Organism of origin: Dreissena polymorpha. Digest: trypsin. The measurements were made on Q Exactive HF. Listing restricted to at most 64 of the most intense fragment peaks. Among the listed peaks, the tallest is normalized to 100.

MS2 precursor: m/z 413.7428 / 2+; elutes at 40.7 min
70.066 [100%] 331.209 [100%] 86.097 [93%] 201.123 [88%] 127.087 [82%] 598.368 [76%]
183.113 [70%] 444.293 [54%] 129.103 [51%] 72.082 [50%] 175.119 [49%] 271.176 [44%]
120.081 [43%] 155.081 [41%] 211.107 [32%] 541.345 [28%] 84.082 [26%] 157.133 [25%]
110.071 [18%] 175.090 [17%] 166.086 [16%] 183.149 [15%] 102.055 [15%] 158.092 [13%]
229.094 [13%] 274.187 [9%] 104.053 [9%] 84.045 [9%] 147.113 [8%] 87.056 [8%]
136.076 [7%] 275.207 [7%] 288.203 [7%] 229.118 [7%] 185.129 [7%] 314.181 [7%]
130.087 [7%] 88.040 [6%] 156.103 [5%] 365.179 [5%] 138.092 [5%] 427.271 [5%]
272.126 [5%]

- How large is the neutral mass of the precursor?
  A neutral mass of 825.471 Da follows from (m/z − 1.00728) × 2.

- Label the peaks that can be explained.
  175.119 = y1 +R, 274.187 = y2 +V, 331.209 = y3 +G, 444.293 = y4 +L, 541.345 = y5 +P, 271.176 = y5²⁺, 598.368 = y6 +G, 229.118 = b2 +EV, 158.092 = y1-NH3, 314.181 = y3-NH3, 427.271 = y4-NH3, 211.107 = b2-H2O, 365.179 = b4-H2O, 102.055 = a1, 201.123 = a2, 127.087 = internal-GP-CO, 155.081 = internal-GP, 70.066 = imm(P), 72.082 = imm(V), 84.045 = imm(E-H2O), 86.097 = imm(L/I)

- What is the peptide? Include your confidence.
  #1 EVGPLGVR (very high, 99%)

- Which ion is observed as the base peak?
  Ion imm(P) is the peak at m/z 70.066: the immonium ion of proline.

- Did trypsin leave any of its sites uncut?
  Missed sites: 0.

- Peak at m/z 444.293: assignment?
  The ion at m/z 444.293 is y4, corresponding to the last 4 residues (LGVR), charge 1+.

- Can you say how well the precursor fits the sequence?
  The expected m/z is 413.7427, making the error +0.2 ppm.